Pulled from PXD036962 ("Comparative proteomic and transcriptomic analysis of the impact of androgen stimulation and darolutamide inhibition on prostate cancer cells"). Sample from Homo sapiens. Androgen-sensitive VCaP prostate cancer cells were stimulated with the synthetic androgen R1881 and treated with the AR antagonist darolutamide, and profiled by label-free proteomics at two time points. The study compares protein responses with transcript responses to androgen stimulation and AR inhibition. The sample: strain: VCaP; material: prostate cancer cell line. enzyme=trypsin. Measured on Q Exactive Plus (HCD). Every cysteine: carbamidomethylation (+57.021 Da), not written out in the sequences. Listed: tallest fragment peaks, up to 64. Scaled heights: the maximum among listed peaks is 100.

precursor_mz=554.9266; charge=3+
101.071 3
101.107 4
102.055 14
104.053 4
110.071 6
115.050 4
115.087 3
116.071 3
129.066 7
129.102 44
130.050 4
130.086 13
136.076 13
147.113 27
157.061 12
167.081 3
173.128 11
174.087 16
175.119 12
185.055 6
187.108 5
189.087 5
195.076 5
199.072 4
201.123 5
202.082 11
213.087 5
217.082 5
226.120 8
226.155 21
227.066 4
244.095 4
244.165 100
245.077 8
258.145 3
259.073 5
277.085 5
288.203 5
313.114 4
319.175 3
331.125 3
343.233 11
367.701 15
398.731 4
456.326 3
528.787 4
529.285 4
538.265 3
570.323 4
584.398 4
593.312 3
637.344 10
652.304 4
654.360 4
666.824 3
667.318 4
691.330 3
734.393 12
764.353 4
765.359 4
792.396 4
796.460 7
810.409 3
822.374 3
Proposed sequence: NSEM[Oxidation]ENENDKIVPK - 0.99
Mods: oxidation on M4
Molecular formula: C67H111N19O28S
Calculated mass: 1661.7567 Da
Matched intensity: 61%
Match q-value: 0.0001
Observed mass: 1661.758 Da
Assignments: 101.107 [immonium K], 102.055 [immonium E], 104.053 [immonium M], 129.102 [y1-H2O], 130.086 [y1-NH3], 147.113 [y1], 174.087 [a2], 185.055 [b2-NH3], 189.087 [internal SE-CO], 199.072 [internal SE-H2O], 202.082 [b2], 217.082 [internal SE], 226.155 [y2-H2O], 244.095 [internal EN], 244.165 [y2], 259.073 [internal EM[Oxidation]-H2O], 277.085 [internal EM[Oxidation]], 313.114 [b3-H2O], 331.125 [b3], 343.233 [y3], 398.731 [y7-NH3^2], 528.787 [y9^2], 529.285 [y9^2 iso1], 593.312 [y10^2], 666.824 [y11^2], 796.460 [y7-NH3]